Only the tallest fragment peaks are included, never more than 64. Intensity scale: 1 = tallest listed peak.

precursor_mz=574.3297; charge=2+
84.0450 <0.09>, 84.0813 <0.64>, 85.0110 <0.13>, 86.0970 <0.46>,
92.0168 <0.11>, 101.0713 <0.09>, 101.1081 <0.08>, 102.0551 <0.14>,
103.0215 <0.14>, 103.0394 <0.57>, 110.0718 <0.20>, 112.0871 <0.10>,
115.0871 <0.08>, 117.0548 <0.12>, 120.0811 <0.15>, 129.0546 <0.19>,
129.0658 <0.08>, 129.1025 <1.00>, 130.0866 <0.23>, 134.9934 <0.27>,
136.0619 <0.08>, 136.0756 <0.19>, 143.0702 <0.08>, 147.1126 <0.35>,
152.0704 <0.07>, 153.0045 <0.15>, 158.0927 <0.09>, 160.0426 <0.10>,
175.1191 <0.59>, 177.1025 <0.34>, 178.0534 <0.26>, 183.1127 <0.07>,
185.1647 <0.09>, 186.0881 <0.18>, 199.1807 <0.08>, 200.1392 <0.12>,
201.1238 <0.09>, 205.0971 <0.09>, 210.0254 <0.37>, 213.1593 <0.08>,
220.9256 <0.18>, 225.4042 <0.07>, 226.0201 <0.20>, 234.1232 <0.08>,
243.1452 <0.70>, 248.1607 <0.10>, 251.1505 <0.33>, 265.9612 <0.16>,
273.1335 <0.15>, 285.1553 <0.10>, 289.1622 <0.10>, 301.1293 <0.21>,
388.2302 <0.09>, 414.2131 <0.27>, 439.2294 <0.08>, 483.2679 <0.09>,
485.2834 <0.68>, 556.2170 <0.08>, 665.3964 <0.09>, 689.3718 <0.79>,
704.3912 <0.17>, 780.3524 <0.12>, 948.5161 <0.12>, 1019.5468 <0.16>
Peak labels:
mz,ion
84.0450,immonium Q-NH3
84.0813,immonium K-NH3
86.0970,immonium L/I
101.0713,immonium Q
101.1081,a1+
129.1025,y1-H2O+
130.0866,y1-NH3+
147.1126,y1+
183.1127,b2-NH3+
200.1392,b2+
248.1607,y2+
704.3912,y6+
948.5161,y8+
1019.5468,y9+
Top hit: KAMLSQQITK (prob. 0.90)
Theoretical neutral mass: 1146.6431 Da
Precursor error: +1.5 ppm
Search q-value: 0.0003
Protein: V-type proton ATPase subunit E (VMA4, P22203)
Taxon: Saccharomyces cerevisiae
Residues whose order the peaks leave open: M3-L4, S5-I8

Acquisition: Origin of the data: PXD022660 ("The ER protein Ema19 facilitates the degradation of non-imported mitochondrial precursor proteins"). The study's record names Chlamydomonas reinhardtii and Saccharomyces cerevisiae. The digest was prepared with trypsin. Measurements were performed with Q Exactive HF as the instrument. Fragment m/z values are singly charged equivalents where a charge could be assigned, and as recorded otherwise.